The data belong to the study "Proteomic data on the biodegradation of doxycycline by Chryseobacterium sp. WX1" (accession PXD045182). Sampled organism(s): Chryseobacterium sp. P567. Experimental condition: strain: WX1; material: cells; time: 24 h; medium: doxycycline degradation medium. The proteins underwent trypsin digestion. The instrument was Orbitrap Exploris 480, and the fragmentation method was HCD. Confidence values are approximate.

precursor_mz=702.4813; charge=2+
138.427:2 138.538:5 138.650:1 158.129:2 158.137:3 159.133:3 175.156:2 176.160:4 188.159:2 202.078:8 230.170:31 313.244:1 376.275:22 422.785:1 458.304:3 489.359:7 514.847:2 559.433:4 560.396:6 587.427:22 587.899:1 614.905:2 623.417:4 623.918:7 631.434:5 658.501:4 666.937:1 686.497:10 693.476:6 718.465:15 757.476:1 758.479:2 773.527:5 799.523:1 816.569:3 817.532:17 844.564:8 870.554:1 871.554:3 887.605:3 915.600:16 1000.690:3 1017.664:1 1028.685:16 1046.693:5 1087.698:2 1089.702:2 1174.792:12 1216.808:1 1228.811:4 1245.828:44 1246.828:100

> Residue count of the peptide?
7 residues.

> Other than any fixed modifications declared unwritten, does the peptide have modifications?
Yes, this peptide has a TMT 6/10/11-plex tag on the N-terminus, a TMT 6/10/11-plex tag on K1 and a TMT 6/10/11-plex tag on K7.

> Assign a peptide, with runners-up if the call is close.
(+229.16)-K(+229.16)VSAAIK(+229.16) [0.99]

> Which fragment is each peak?
230.170 -> tag ion, 376.275 -> y1, 587.427 -> b1, 817.532 -> y6, 915.600 -> b5, 1028.685 -> b6, 718.465 -> y5, 686.497 -> b2, 844.564 -> b4, 489.359 -> y2, 560.396 -> y3, 693.476 -> parent-H2O^2, 773.527 -> b3, 631.434 -> y4, 559.433 -> a1, 658.501 -> a2, 458.304 -> b5^2, 1000.690 -> a6, 887.605 -> a5, 816.569 -> a4, 514.847 -> b6^2, 422.785 -> b4^2, 799.523 -> y6-H2O

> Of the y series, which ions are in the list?
y1, y2, y3, y4, y5 and y6.